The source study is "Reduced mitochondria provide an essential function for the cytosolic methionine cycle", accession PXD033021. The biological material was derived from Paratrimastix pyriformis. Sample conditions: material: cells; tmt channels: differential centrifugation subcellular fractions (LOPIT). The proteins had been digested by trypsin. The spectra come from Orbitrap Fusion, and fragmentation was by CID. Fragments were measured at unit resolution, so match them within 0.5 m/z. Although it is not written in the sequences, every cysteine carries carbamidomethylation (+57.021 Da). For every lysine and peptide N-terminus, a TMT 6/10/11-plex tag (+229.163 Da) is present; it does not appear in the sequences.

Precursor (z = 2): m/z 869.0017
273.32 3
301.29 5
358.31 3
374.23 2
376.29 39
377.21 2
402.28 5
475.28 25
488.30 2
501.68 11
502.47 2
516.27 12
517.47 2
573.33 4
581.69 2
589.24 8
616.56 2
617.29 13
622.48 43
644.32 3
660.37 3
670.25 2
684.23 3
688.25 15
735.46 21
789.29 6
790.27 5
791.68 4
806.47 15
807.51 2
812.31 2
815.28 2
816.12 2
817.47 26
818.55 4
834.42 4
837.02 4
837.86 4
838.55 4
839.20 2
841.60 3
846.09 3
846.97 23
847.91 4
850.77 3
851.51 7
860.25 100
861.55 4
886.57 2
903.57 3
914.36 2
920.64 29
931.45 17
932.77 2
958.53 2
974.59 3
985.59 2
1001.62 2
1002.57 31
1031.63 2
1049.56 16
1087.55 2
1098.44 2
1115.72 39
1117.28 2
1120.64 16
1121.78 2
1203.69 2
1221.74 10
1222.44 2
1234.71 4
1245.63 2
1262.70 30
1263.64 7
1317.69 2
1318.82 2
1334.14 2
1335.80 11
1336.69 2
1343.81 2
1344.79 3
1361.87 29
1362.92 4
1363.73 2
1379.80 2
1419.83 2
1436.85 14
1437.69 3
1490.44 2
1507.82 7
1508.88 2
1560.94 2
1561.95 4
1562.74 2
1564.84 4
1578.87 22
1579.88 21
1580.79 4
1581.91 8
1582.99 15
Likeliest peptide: ATNTAENALFVK
Reliability: very strong
Competing matches: none
Chemical formula: C72[13C]8H131N17[15N]2O23
Calculated monoisotopic mass: 1735.9874 Da
Matched intensity: 72%
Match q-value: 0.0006
Matched peaks:
y1 376.29
y2 475.28
y3 622.48
y4 735.46
y5 806.47
y6 920.64
y7 1049.56
y8 1120.64
y9 1221.74
y10 1335.80
y11 1436.85
b1 301.29
b2 402.28
b3 516.27
b4 617.29
b5 688.25
b6 817.47
b7 931.45
b8 1002.57
b9 1115.72
b10 1262.70
b11 1361.87
y1-H2O 358.31
y7-H2O 1031.63
y9-H2O 1203.69
y10-NH3 1318.82
b10-NH3 1245.63
b11-H2O 1343.81
b11-NH3 1344.79
a1 273.32
a2 374.23
a3 488.30
a5 660.37
a8 974.59
a10 1234.71
prec-H2O^2 860.25
y1 iso1 377.21
b3 iso1 517.47
y5 iso1 807.51
b6 iso1 818.55
y8 iso1 1121.78
b10 iso1 1263.64
y10 iso1 1336.69
b11 iso1 1362.92
y11 iso1 1437.69